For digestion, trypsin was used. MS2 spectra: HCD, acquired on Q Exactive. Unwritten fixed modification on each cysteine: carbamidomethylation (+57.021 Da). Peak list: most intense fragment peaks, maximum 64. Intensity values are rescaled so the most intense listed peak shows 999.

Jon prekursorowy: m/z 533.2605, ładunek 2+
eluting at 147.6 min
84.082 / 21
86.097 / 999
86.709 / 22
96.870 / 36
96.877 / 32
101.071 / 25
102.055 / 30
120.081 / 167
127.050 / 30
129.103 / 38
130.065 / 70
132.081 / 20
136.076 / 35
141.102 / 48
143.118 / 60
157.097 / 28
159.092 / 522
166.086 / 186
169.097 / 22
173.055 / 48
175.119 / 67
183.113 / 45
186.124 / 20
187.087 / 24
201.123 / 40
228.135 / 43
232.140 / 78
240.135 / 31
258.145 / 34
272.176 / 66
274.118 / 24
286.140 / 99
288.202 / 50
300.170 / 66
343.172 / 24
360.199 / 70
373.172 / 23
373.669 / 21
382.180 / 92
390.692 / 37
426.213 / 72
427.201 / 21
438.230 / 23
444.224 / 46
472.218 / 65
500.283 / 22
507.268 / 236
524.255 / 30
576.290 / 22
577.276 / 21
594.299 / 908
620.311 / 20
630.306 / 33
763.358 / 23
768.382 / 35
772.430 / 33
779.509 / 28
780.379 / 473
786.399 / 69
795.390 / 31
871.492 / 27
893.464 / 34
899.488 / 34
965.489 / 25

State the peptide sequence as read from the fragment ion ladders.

Precursor: m/z 533.2605; charge: 2+; neutral mass: 1064.506 Da.

y ions in order from the C-terminus, measured from water plus a proton (19.018):
y1 175.119: +156.101 = R
y2 232.140: +57.021 = G
y3 360.199: +128.059 = Q
y4 507.268: +147.069 = F
y5 594.299: +87.031 = S
y6 780.379: +186.080 = W
y7 893.464: +113.085 = L/I
Difference between MH+ and the last y ion: 172.05 = perhaps D + G (order unknown)

For the b series, read from the N-terminus and start from a proton (1.007):
b2 173.055: +172.048 = perhaps D + G (order unknown)
b3 286.140: +113.085 = L/I
b4 472.218: +186.078 = W

That gives [172.048]LWSFQGR; these steps do not settle the rest. Mass does not tell L from I, so L stands for either.

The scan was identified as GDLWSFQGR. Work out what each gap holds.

172.048 = GD (calculated 172.048)
Total: 1064.504 Da calculated, 1064.506 Da from the precursor.

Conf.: confident, 99%
What each peak is: 175.119 y1; 232.140 y2; 360.199 y3; 507.268 y4; 594.299 y5; 780.379 y6; 390.692 y6++; 893.464 y7; 173.055 b2; 286.140 b3; 472.218 b4; 343.172 y3-NH3; 576.290 y5-H2O; 577.276 y5-NH3; 763.358 y6-NH3; 382.180 y6-NH3++; 438.230 y7-H2O++; 258.145 a3; 444.224 a4; 524.255 p-H2O++; 272.176 internal LW-CO; 274.118 internal WS; 300.170 internal LW; 86.097 Imm-L/I; 101.071 Imm-Q; 120.081 Imm-F; 159.092 Imm-W